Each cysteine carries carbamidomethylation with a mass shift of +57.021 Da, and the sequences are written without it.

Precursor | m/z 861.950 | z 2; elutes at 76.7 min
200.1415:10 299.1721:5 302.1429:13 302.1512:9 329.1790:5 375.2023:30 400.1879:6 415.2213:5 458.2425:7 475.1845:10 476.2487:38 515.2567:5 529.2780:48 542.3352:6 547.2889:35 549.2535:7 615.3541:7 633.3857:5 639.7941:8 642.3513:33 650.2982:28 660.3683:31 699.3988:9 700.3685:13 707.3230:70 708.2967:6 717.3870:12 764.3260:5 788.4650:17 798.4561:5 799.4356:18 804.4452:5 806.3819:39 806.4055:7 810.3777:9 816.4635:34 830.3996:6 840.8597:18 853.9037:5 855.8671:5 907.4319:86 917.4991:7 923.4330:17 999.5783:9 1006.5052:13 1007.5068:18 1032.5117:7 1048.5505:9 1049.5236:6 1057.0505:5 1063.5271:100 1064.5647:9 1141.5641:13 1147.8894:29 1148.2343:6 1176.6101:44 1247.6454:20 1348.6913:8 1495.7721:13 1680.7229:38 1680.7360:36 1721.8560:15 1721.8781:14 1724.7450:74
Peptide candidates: {"NIFTALGVTVGTAEDSK": "very high"}
Molecular formula: C75H123N19O27; Monoisotopic mass: 1721.8836 Da; Explained intensity: 63%; Bonds covered: 11 of 16; Precursor neutral mass: 1721.885 Da; Order not shown by the fragments: N1-I2, A13-K17
Matched peaks: 200.1415 a2 | 329.1790 internal VGTA | 375.2023 b3 | 458.2425 b4-H2O | 476.2487 b4 | 529.2780 b5-H2O | 547.2889 b5 | 549.2535 y5 | 642.3513 b6-H2O | 650.2982 y6 | 660.3683 b6 | 700.3685 b7-NH3 | 707.3230 y7 | 717.3870 b7 | 788.4650 a8 | 798.4561 b8-H2O | 799.4356 b8-NH3 | 806.3819 y8 | 816.4635 b8 | 907.4319 y9 | 917.4991 b9 | 1006.5052 y10 | 1063.5271 y11 | 1176.6101 y12 | 1247.6454 y13 | 1348.6913 y14 | 1495.7721 y15

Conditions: The sample under study is from Flavobacterium johnsoniae. Sample details: medium: CYE medium. The protease here was trypsin. The instrument used was timsTOF Pro.